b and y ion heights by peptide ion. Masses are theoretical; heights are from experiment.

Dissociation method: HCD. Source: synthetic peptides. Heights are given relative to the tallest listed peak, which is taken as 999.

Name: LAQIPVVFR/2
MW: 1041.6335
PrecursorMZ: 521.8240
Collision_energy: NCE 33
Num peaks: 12
175.119 30 y1
185.128 100 b2
309.192 70 y5++
313.187 330 b3
322.187 20 y2
421.256 40 y3
426.271 20 b4
520.324 20 y4
617.377 999 y5
730.461 160 y6
858.520 120 y7
929.557 50 y8

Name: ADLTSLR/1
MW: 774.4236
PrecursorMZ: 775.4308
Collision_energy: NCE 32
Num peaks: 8
175.119 230 y1
288.203 30 y2
300.155 60 b3
375.235 30 y3
401.203 40 b4
476.283 30 y4
488.235 30 b5
589.367 999 y5

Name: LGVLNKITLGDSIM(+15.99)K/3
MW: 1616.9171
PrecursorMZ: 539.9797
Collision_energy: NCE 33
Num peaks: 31
147.113 130 y1
171.113 509 b2
247.636 10 y4++
270.181 460 b3
294.148 529 y2
305.149 10 y5++
313.205 10 b6++
369.747 10 b7++
383.265 50 b4
390.202 40 y7++
407.232 100 y3
420.271 50 b8++
476.813 10 b9++
494.264 380 y4
497.308 70 b5
561.315 170 y10++
609.291 160 y5
618.337 250 y11++
625.403 330 b6
666.313 999 y6
674.879 340 y12++
724.413 130 y13++
738.487 130 b7
752.924 529 y14++
779.397 370 y7
839.535 210 b8
880.444 679 y8
993.529 340 y9
1121.623 70 y10
1211.699 20 b12
1235.666 40 y11

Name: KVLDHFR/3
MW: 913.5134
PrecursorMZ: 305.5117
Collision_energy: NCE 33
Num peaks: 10
175.119 450 y1
230.127 390 y3++
287.640 170 y4++
322.187 659 y2
344.182 120 y5++
393.716 20 y6++
456.282 20 b4
459.246 999 y3
574.273 669 y4
687.357 310 y5

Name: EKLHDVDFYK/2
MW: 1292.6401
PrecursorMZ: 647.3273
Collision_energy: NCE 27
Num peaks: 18
147.113 440 y1
258.145 210 b2
310.176 320 y2
371.229 529 b3
457.245 480 y3
462.217 270 y7++
508.288 200 b4
518.759 340 y8++
572.271 200 y4
582.806 280 y9++
623.315 60 b5
671.340 320 y5
786.367 529 y6
837.410 360 b7
923.426 999 y7
984.479 170 b8
1036.510 879 y8
1147.542 320 b9

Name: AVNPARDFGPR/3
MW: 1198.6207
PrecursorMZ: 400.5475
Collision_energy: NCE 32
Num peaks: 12
171.113 160 b2
175.119 90 y1
272.172 70 y2
285.156 20 b3
329.193 60 y3
374.198 20 y6++
409.717 60 y7++
458.243 669 y8++
476.262 410 y4
515.265 999 y9++
564.799 100 y10++
591.289 80 y5

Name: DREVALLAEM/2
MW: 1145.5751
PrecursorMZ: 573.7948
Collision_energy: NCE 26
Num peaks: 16
150.058 749 y1
279.101 360 y2
342.687 80 b6++
350.138 250 y3
399.229 569 b7++
401.178 10 b3
434.748 549 b8++
463.222 100 y4
499.269 80 b9++
500.246 70 b4
571.283 140 b5
576.306 20 y5
684.367 649 b6
797.452 949 b7
868.489 999 b8
997.531 539 b9